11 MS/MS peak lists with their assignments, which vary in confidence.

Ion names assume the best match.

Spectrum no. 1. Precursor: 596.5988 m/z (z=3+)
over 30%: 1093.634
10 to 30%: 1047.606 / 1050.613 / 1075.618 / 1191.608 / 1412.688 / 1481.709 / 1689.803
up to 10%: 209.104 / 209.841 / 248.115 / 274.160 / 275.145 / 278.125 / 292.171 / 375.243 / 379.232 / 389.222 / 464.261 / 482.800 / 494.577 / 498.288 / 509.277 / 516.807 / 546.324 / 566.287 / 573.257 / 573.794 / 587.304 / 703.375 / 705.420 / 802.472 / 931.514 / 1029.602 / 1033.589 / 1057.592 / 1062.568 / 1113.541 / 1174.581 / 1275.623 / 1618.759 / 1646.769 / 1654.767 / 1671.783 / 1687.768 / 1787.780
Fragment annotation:
- b2, 209.10
- b3-H3PO4, 278.13
- y10²⁺, 509.28
- y11²⁺, 573.79
- y7, 703.38
- y12, 1275.62
- y13, 1412.69
- y14-H3PO4, 1481.71
- y15-H3PO4, 1618.76
- parent, 1787.78
ID: AHS(+79.97)HEEASRPAATSTR
Match confidence: 0.90
PTMs: phosphorylation on S3
Monoisotopic mass: 1786.7748 Da
Explained intensity: 20%
From protein: Signal-induced proliferation-associated protein 1 (SIPA1, Q96FS4)

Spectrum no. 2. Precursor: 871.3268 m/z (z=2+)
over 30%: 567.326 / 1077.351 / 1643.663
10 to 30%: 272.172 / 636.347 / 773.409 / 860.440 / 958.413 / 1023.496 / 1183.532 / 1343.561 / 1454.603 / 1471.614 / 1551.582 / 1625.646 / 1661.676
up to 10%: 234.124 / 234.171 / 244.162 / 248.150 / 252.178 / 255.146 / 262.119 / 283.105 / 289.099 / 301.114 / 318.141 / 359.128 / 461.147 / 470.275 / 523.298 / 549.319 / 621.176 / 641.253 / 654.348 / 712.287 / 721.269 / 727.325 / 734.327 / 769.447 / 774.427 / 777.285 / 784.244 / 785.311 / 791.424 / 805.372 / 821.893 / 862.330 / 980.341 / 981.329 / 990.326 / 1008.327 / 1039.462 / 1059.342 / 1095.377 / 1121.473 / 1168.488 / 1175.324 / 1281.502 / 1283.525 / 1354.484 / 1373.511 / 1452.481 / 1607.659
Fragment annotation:
- y2-NH3, 255.15
- y2, 272.17
- b3-H2O, 283.11
- QC(+57.02) internal, 289.10
- b3, 301.11
- b4, 461.15
- y4, 470.28
- y5-H2O, 549.32
- y5, 567.33
- b5, 621.18
- y6-H3PO4, 636.35
- y10²⁺, 641.25
- y11²⁺, 721.27
- y6, 734.33
- y7-H3PO4, 773.41
- b6, 784.24
- y12²⁺, 785.31
- y8-H3PO4, 860.44
- parent-H2O²⁺, 862.33
- y8, 958.41
- a8, 980.34
- b8-H2O, 990.33
- b8, 1008.33
- y9-H3PO4, 1023.50
- b9-H3PO4, 1077.35
- y9, 1121.47
- b9, 1175.32
- y10-H3PO4, 1183.53
- y10, 1281.50
- y11-H3PO4, 1343.56
- b12-H2O, 1452.48
- y12-H3PO4, 1471.61
- y12-H2O, 1551.58
ID: GDQC(+57.02)C(+57.02)YSHS(+79.97)PPTPR
Match confidence: 0.99
PTMs: carbamidomethylation on C4, carbamidomethylation on C5 and phosphorylation on S9
Monoisotopic mass: 1740.6386 Da
Explained intensity: 60%
From protein: tRNA (guanine(26)-N(2))-dimethyltransferase (TRMT1, Q9NXH9)

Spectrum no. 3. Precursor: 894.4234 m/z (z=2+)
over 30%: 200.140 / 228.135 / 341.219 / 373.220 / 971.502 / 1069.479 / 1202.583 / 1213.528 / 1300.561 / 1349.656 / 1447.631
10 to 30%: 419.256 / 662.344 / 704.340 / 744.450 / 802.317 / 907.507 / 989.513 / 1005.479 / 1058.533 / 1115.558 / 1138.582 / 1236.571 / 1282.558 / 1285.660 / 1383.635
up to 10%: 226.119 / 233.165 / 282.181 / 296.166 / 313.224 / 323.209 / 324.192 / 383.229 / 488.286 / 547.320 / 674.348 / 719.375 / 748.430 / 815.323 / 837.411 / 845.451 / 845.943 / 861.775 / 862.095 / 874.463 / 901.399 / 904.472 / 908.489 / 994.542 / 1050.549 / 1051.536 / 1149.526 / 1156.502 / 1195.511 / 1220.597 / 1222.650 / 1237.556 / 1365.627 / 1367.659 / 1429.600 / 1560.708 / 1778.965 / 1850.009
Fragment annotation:
- a2, 200.14
- b2, 228.14
- a3, 313.22
- b3-H2O, 323.21
- b3-NH3, 324.19
- b3, 341.22
- y3, 373.22
- b4, 488.29
- y6-H3PO4, 704.34
- b7, 719.38
- y6, 802.32
- y15²⁺, 837.41
- y9-H3PO4, 971.50
- y9-CH4SO, 1005.48
- y10-H3PO4, 1058.53
- y9, 1069.48
- y11-H3PO4, 1115.56
- y11-CH4SO, 1149.53
- y10, 1156.50
- y11-H2O, 1195.51
- y12-H3PO4, 1202.58
- y11, 1213.53
- y12-CH4SO, 1236.57
- y12-H2O, 1282.56
- y12, 1300.56
- y13-H3PO4, 1349.66
- y13-CH4SO, 1383.64
- y13-H2O, 1429.60
- y13, 1447.63
- y14, 1560.71
ID: NLLFSGSPAVTM(+15.99)T(+79.97)PTR
Match confidence: 0.85
Lower-ranked matches: NLLFSGSPAVT(+79.97)M(+15.99)TPTR (0.10)
PTMs: oxidation on M12 and phosphorylation on T13
Monoisotopic mass: 1786.8325 Da
Explained intensity: 74%
From protein: Rho GTPase-activating protein 19 (ARHGAP19, Q14CB8)

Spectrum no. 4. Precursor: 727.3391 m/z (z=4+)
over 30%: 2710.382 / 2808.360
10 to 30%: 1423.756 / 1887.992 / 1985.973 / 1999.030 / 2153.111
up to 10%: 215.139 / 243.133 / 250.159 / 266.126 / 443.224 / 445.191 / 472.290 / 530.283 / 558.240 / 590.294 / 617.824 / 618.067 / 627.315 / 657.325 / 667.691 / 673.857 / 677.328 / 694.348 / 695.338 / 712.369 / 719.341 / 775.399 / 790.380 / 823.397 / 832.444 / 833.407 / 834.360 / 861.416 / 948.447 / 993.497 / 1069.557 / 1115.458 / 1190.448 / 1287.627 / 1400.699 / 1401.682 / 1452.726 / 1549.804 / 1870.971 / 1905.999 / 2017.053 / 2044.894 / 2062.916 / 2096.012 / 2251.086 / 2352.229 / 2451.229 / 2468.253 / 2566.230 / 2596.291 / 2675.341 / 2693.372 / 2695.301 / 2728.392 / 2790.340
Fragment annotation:
- a2, 215.14
- b2, 243.13
- y4²⁺, 250.16
- b4, 445.19
- b6-H2O, 677.33
- b6, 695.34
- b7, 823.40
- y7, 832.44
- y18-H3PO4²⁺, 993.50
- y10-H3PO4, 1069.56
- b12-H3PO4, 1287.63
- y13-H3PO4, 1423.76
- y18-H3PO4, 1985.97
- y20-H3PO4, 2251.09
- y22-H3PO4, 2451.23
- y23-H3PO4, 2566.23
- y24-H3PO4, 2695.30
ID: LEDSLHQPLQGS(+79.97)PTRPAS(+79.97)AFDRPAR
Match confidence: 0.55
Lower-ranked matches: LEDSLHQPLQGS(+79.97)PT(+79.97)RPASAFDRPAR (0.35)
From protein: Microtubule organization protein AKNA (AKNA, Q7Z591)

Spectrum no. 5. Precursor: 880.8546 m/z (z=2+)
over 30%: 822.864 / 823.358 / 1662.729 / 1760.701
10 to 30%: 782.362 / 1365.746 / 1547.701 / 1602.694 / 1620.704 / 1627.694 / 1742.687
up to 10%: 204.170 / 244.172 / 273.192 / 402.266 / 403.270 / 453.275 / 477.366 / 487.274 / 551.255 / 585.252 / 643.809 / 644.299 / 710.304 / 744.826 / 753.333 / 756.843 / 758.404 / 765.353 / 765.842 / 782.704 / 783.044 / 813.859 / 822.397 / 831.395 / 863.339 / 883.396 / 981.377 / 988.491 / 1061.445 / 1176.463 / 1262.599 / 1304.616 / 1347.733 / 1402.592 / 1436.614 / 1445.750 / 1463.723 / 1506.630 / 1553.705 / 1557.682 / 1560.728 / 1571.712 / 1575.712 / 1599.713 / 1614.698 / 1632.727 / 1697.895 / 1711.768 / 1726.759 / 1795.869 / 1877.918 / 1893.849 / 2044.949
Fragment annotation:
- y4-H3PO4, 487.27
- y4, 585.25
- b12²⁺, 710.30
- y6-H3PO4, 758.40
- b9, 1061.45
- b10, 1176.46
- y11-H3PO4, 1304.62
- y11, 1402.59
- y13-H3PO4, 1547.70
- parent, 1760.70
ID: DQDLASC(+57.02)DRDRSS(+79.97)R
Match confidence: 0.60
Lower-ranked matches: DQDLASC(+57.02)DRDRS(+79.97)SR (0.30)
From protein: Putative RNA-binding protein Luc7-like 2 (LUC7L2, Q9Y383)

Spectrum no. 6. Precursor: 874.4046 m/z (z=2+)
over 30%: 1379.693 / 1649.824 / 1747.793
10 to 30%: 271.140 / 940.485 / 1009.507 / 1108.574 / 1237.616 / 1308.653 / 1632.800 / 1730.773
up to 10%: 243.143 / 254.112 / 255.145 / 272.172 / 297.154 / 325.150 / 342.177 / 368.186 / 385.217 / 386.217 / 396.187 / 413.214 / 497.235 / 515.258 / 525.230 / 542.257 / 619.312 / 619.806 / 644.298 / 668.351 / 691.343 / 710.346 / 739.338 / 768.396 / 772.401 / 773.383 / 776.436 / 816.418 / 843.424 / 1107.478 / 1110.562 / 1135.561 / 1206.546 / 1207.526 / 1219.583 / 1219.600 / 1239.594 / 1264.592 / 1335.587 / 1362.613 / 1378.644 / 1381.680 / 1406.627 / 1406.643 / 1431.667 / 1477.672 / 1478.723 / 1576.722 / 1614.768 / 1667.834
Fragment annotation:
- a3, 243.14
- b3-NH3, 254.11
- y2-NH3, 255.15
- b3, 271.14
- y2, 272.17
- b4-NH3, 325.15
- b4, 342.18
- a5, 385.22
- y3, 386.22
- b5-NH3, 396.19
- b5, 413.21
- y4, 515.26
- b6-NH3, 525.23
- b6, 542.26
- y11-H3PO4²⁺, 619.31
- y5, 644.30
- b8-H3PO4, 710.35
- y13²⁺, 739.34
- y15-H3PO4²⁺, 768.40
- y6, 772.40
- y7, 843.42
- y8, 940.49
- y9-H3PO4, 1009.51
- y9, 1107.48
- y10-H3PO4, 1108.57
- b12-H3PO4, 1135.56
- y10, 1206.55
- y11-H3PO4, 1237.62
- y12-H3PO4, 1308.65
- y11, 1335.59
- b13, 1362.61
- b14-H3PO4, 1378.64
- y13-H3PO4, 1379.69
- y12, 1406.63
- y13, 1477.67
- y14, 1576.72
- parent, 1747.79
ID: NGVAAEVS(+79.97)PAKEENPR
Match confidence: 0.99
PTMs: phosphorylation on S8
Monoisotopic mass: 1746.7938 Da
Explained intensity: 59%
From protein: HIRA-interacting protein 3 (HIRIP3, Q9BW71)

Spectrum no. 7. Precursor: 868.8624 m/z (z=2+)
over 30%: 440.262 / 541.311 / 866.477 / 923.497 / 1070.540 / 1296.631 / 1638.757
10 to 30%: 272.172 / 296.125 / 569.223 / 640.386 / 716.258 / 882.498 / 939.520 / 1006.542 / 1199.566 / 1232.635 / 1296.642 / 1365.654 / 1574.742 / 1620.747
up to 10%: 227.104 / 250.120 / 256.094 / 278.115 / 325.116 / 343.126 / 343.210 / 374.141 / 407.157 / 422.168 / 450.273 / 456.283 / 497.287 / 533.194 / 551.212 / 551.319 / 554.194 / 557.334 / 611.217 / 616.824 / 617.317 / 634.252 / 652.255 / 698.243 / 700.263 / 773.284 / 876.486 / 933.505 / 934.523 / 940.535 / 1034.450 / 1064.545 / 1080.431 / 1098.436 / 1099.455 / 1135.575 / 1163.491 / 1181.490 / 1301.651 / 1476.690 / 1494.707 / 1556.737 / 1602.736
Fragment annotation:
- PE internal, 227.10
- b3-H2O, 256.09
- y2, 272.17
- b4-H3PO4, 343.13
- y3, 343.21
- PEM(+15.99) internal, 374.14
- y4, 440.26
- y5, 541.31
- b6-H3PO4, 569.22
- b7-H3PO4, 716.26
- b8-H3PO4, 773.28
- y8, 866.48
- y9, 923.50
- y10, 1070.54
- b11-H3PO4, 1098.44
- y11-CH4SO, 1135.58
- y11, 1199.57
- y12-CH4SO, 1232.64
- y12, 1296.63
- y13-H3PO4, 1365.65
- y14-H3PO4, 1494.71
ID: GSES(+79.97)PEM(+15.99)GPEVTPAPR
Match confidence: 0.95
PTMs: phosphorylation on S4 and oxidation on M7
Monoisotopic mass: 1735.7124 Da
Explained intensity: 58%
From protein: DNA-binding protein RFX5 (RFX5, P48382)

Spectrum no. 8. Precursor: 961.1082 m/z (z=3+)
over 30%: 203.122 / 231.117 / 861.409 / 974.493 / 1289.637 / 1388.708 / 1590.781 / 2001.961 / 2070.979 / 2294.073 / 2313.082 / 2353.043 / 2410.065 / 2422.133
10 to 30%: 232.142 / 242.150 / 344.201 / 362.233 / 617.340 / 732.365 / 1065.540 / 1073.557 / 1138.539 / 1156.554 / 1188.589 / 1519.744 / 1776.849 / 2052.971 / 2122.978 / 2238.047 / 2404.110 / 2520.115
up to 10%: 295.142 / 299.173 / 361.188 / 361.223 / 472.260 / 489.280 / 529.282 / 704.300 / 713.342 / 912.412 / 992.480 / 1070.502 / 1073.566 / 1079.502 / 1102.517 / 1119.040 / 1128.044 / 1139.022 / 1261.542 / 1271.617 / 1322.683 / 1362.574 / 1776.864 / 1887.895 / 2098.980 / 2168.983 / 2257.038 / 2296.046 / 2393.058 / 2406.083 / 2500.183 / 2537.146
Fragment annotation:
- a2, 203.12
- b2, 231.12
- y2, 232.14
- IQ internal, 242.15
- IQG internal, 299.17
- b3, 344.20
- y3, 361.19
- b4, 472.26
- y4, 489.28
- b5, 529.28
- y5, 617.34
- y6, 732.37
- y7, 861.41
- y8, 974.49
- y18-H2O²⁺, 992.48
- y9, 1073.56
- y20-H3PO4²⁺, 1079.50
- y21-H3PO4²⁺, 1128.04
- y22-H3PO4²⁺, 1156.55
- y10, 1188.59
- y11-H2O, 1271.62
- y11, 1289.64
- b13, 1362.57
- y12, 1388.71
- y13, 1519.74
- y14, 1590.78
- y16, 1776.85
- y17-NH3, 1887.90
- y18, 2001.96
- y19-H3PO4, 2070.98
- y21, 2353.04
- b22, 2393.06
- y22, 2410.07
- y23-H2O, 2520.12
ID: MVIQGPSS(+79.97)PQGEAMVTDVLEDQKEGR
Match confidence: 0.80
Lower-ranked matches: MVIQGPS(+79.97)SPQGEAMVTDVLEDQKEGR (0.20)
From protein: TP53-binding protein 1 (TP53BP1, Q12888)

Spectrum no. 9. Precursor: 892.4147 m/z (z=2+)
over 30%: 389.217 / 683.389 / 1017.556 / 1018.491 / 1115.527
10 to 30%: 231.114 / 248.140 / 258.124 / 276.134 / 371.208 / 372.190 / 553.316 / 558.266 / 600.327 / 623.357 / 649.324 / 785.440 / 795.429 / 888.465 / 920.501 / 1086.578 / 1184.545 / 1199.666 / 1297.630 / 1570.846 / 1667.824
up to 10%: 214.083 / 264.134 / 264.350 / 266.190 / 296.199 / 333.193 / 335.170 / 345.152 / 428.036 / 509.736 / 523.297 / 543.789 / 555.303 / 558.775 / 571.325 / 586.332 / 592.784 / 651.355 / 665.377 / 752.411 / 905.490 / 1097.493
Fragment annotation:
- a2, 248.14
- b2-H2O, 258.12
- b2, 276.13
- y2, 333.19
- b3-H2O, 371.21
- b3-NH3, 372.19
- b3, 389.22
- y9²⁺, 509.74
- y10²⁺, 558.27
- b5-H3PO4, 571.33
- y5, 586.33
- y11-H3PO4²⁺, 592.78
- y12-H3PO4²⁺, 649.32
- y6, 683.39
- y7-H3PO4, 752.41
- y9-H3PO4, 920.50
- y10-H3PO4, 1017.56
- y10, 1115.53
- y11-H3PO4, 1184.55
- y12-H3PO4, 1297.63
ID: QFLIS(+79.97)PPAS(+79.97)PPVGWK
Match confidence: 0.99
PTMs: phosphorylation on S5 and phosphorylation on S9
Monoisotopic mass: 1782.8147 Da
Explained intensity: 60%

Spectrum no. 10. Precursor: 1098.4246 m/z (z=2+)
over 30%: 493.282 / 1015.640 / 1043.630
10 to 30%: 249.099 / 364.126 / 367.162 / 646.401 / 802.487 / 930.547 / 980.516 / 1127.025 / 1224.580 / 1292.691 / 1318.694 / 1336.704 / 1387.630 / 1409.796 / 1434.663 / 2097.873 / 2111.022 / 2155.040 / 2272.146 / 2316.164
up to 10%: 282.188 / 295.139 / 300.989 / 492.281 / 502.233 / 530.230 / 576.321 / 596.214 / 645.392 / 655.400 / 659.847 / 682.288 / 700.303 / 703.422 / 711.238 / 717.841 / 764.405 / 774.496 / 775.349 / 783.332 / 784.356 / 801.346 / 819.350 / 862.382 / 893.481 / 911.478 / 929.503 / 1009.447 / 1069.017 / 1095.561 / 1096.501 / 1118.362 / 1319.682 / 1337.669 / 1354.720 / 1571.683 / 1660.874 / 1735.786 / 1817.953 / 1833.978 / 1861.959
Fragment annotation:
- b2, 249.10
- b3, 364.13
- b5-H3PO4, 596.21
- b6-H3PO4, 711.24
- y7, 893.48
- y8, 980.52
- b9-H3PO4, 1118.36
- y10, 1224.58
- y11, 1387.63
- y13-H3PO4, 1571.68
ID: (-17.03)-QHDYS(+79.97)DYEDSSLEFLER
Match confidence: 0.90
PTMs: cyclisation to pyroglutamate on the N-terminus and phosphorylation on S5
Monoisotopic mass: 2194.8368 Da
Explained intensity: 11%
From protein: PHD finger protein 20-like protein 1 (PHF20L1, A8MW92)

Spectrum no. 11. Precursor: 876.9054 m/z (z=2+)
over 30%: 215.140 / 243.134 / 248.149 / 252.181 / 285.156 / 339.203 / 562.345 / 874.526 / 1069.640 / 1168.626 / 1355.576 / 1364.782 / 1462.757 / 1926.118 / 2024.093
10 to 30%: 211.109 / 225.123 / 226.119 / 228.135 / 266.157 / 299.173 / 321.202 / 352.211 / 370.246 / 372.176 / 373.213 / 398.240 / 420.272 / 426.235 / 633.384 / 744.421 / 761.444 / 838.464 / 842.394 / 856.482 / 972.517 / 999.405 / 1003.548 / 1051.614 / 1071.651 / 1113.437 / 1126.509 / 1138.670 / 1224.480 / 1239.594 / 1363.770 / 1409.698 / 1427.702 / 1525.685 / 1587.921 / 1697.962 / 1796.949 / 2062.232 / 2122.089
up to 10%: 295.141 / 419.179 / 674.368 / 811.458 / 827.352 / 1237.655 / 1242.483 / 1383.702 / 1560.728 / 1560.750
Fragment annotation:
- b2-NH3, 211.11
- b2, 228.14
- b3, 285.16
- a4, 370.25
- y3, 373.21
- b4, 398.24
- y7, 827.35
- y9, 999.41
- y10, 1113.44
- y11-H2O, 1224.48
- y11, 1242.48
- y12, 1355.58
- y14-H3PO4, 1427.70
- y14, 1525.69
ID: VQGLLENGDSVTS(+79.97)PEK
Match confidence: 0.75
Lower-ranked matches: VQGLLENGDSVT(+79.97)SPEK (0.20); VQGLLENGDS(+79.97)VTSPEK (0.05)
From protein: Lysine-specific demethylase 5C (KDM5C, P41229)

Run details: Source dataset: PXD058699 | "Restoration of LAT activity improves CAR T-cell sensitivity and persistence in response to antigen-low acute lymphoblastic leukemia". Biological source: Homo sapiens. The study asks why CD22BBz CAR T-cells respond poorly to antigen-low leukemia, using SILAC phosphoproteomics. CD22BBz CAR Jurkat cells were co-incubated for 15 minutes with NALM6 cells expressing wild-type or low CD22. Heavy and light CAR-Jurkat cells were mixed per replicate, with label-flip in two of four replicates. Proteins were proteolysed with trypsin. Source instrument: Q Exactive HF-X. Where isotope peaks gave a fragment's charge, it was converted to its singly charged m/z.